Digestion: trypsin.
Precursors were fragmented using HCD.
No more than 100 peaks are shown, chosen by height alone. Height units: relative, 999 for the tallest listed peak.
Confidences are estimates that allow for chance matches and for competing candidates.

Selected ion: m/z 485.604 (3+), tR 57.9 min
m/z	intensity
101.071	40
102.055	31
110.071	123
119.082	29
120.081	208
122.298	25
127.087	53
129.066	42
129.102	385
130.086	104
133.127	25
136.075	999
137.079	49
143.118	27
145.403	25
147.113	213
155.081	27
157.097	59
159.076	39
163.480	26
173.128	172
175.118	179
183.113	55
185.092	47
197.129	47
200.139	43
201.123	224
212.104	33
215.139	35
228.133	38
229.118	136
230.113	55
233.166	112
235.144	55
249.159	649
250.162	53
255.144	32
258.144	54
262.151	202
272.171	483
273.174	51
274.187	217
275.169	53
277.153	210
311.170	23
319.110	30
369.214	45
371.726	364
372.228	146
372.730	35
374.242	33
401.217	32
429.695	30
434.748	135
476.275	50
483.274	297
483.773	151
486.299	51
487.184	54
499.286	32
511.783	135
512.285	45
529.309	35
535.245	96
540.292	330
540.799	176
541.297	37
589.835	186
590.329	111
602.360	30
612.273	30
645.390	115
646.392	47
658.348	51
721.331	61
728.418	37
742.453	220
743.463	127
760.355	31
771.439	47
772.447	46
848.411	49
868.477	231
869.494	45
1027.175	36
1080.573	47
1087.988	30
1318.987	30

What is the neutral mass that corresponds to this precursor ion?
1453.790 Da, obtained as 3 × (m/z − 1.00728).

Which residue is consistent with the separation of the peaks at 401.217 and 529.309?
Difference 128.092, in line with lysine (K) (residue mass 128.095).

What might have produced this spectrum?
LYVGGPPLEKEPR
Reliability: very strong
Other candidates: -

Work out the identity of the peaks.
102.055 Imm-E, 127.087 internal GP-CO, 129.102 internal VG-CO, 136.075 Imm-Y, 137.079 Imm-Y M+1, 155.081 internal GP, 157.097 internal VG, 175.118 y1+, 212.104 internal GGP, 249.159 a2+, 250.162 a2+ M+1, 255.144 y2-NH3+, 258.144 internal EK, 272.171 y2+, 273.174 y2+ M+1, 277.153 b2+, 311.170 internal VGGP, 401.217 y3+, 434.748 y7++, 483.274 y8++, 483.773 y8++ M+1, 511.783 y9++, 512.285 y9++ M+1, 529.309 y4+, 540.292 y10++, 540.799 y10++ M+1, 541.297 y10++ M+2, 589.835 y11++, 658.348 y5+, 771.439 y6+, 772.447 y6+ M+1, 868.477 y7+

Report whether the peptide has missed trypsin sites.
1 in total, after K10.

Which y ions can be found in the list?
y1, y2, y3, y4, y5, y6, y7, y8, y9, y10 and y11.